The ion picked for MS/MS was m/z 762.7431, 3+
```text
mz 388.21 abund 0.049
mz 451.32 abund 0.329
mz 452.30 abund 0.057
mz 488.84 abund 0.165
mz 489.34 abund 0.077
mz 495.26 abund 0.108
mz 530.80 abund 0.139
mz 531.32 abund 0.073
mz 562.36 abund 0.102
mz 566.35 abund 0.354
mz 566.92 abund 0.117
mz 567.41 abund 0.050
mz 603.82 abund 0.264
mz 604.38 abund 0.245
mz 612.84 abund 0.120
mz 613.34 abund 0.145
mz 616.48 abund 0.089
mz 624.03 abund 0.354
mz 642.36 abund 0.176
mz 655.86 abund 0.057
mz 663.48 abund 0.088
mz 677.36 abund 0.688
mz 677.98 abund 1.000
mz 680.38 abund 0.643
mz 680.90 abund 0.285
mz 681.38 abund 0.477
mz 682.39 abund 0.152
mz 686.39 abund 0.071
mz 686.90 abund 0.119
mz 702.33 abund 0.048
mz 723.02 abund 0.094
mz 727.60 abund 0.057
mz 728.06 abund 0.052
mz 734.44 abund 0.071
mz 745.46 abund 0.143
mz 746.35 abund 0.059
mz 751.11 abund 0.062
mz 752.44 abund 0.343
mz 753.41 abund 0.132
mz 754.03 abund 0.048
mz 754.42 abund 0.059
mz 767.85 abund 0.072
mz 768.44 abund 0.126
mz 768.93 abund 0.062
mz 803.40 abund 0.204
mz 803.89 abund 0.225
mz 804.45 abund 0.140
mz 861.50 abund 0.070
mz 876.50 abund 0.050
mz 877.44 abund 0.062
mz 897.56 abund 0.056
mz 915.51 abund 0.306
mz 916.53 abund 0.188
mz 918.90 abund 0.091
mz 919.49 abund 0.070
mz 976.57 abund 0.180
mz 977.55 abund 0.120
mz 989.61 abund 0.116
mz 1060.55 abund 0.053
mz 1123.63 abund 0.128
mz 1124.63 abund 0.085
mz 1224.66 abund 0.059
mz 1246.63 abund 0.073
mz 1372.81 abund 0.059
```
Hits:
#1 (+304.21)-LSGSDLVFTFYADDK(+304.21): 99%
Modifications: a TMTpro tag on the N-terminus and a TMTpro tag on K15 | Theoretical neutral mass: 2285.2077 Da | Mass error: -0.1 ppm | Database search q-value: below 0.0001 | Measured neutral mass: 2285.207 Da | Order not shown by the fragments: L1-L6
Explained peaks:
451.32 → y1+
566.35 → y2+
681.38 → y3+
752.44 → y4+
915.51 → y5+
655.86 → y8++
877.44 → b6+
976.57 → b7+
488.84 → b7++
1123.63 → b8+
1224.66 → b9+
613.34 → b9++
686.39 → b10++
767.85 → b11++
803.89 → b12++
918.90 → b14++
734.44 → y4-H2O+
897.56 → y5-H2O+
603.82 → b9-H2O++
677.36 → b10-H2O++
562.36 → b3+ or b8++
452.30 → y1+ 13C
682.39 → y3+ 13C
753.41 → y4+ 13C
916.53 → y5+ 13C
977.55 → b7+ 13C
1124.63 → b8+ 13C

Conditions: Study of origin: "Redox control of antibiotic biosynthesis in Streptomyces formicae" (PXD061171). Organism of origin: Streptomyces formicae. Sample conditions: material: whole-cell biomass; medium: SFM agar; time: 5 days growth. Protease: trypsin. Run on Orbitrap Eclipse, fragmented with CID. The fragment scans are low resolution (about ±0.5 m/z).